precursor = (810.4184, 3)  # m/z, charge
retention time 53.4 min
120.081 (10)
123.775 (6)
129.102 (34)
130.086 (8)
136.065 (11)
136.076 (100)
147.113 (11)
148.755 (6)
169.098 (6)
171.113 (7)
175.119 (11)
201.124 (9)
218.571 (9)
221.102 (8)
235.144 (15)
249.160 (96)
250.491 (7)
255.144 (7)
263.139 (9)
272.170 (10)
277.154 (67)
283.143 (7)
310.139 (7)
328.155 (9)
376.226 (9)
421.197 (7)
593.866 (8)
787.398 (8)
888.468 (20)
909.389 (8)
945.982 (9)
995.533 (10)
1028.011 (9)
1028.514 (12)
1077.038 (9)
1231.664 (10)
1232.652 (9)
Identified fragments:
- y1+, 175.119
- y2+, 272.170
- y9+, 995.533
- y16++, 888.468
- y17++, 945.982
- y19++, 1077.038
- b2+, 277.154
- b3+, 376.226
- y2-NH3+, 255.144
- y11-NH3+, 1231.664
- a2+, 249.160
- int IS, 201.124
- int YV-CO, 235.144
- int YV, 263.139
- immonium Y, 136.076
Assignment: LYVYDSPETIPRPISNPSQPR, probability 90%
Modified residues: none
Calculated mass: 2428.2387 Da
Explained intensity: 66%
Neutral mass: 2428.233 Da
Residues whose order the peaks leave open: L1-Y2, S6-R12, P13-Q19

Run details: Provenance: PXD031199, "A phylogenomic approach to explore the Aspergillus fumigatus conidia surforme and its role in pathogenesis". Sample conditions: material: conidial surface peptides (trypsin shaving); medium: potato dextrose agar. The protease here was trypsin. The data come from Q Exactive HF.